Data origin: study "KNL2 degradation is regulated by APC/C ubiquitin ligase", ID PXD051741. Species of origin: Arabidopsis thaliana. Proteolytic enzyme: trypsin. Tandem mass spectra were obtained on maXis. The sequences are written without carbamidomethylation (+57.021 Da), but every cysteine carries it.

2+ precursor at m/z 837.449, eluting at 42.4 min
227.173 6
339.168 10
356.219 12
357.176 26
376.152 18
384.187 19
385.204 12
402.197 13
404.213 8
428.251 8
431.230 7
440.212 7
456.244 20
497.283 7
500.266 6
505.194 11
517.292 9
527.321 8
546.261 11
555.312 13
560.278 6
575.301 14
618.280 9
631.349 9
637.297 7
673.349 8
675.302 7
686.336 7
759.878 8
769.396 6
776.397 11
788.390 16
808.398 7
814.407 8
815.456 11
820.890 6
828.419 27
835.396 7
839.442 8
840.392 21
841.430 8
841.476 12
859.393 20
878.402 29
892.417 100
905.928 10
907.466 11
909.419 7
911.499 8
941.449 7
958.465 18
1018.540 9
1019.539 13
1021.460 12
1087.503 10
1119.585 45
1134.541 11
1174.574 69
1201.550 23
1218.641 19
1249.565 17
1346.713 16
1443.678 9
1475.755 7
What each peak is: y3 +EQK = 404.213, y4 +L = 517.292, y9 = 1018.540, y10 +T = 1119.585, y13 +GAV = 1346.713, y14 +E = 1475.755, b4 = 385.204, b5 +A = 456.244, b6 +V = 555.312, y4-NH3 = 500.266, a5 = 428.251, a6 = 527.321
Rank 1: VVEGAVTETSALLEQK 0.99
Mods: none | Chemical formula: C72H124N18O27 | Intensity explained: 17% | Precursor neutral mass: 1672.883 Da | Order not shown by the fragments: E8-L12, E14-K16